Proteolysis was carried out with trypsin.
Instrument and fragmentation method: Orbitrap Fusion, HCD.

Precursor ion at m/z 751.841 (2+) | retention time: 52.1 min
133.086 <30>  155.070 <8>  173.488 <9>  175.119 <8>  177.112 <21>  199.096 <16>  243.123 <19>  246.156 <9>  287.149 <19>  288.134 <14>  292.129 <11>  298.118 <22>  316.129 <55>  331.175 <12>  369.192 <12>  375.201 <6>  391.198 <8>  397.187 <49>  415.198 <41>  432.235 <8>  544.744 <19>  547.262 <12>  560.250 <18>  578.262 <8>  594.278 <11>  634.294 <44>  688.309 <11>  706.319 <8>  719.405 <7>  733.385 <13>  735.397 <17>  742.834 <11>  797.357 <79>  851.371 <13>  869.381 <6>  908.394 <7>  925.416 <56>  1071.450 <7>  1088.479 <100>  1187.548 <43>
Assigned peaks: 175.119 (y1) | 246.156 (y2) | 432.235 (y3) | 547.262 (y4) | 634.294 (y5) | 797.357 (y6) | 925.416 (y7) | 1088.479 (y8) | 544.744 (y8(2+)) | 1187.548 (y9) | 594.278 (y9(2+)) | 316.129 (b2) | 415.198 (b3) | 578.262 (b4) | 706.319 (b5) | 869.381 (b6) | 1071.450 (b8) | 908.394 (y7-NH3) | 298.118 (b2-H2O) | 397.187 (b3-H2O) | 560.250 (b4-H2O) | 688.309 (b5-H2O) | 851.371 (b6-H2O) | 288.134 (a2) | 742.834 (precursor-H2O(2+)) | 292.129 (internal YQ) | 391.198 (internal VYQ)
Putative peptide: EWVYQYSDWAR (confidence 0.99)
Modifications: none | Molecular formula: C71H91N17O20 | Monoisotopic mass: 1501.6626 Da | Share of listed intensity explained: 78% | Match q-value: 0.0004 | Precursor neutral mass: 1501.667 Da | Residues whose order the peaks leave open: E1-W2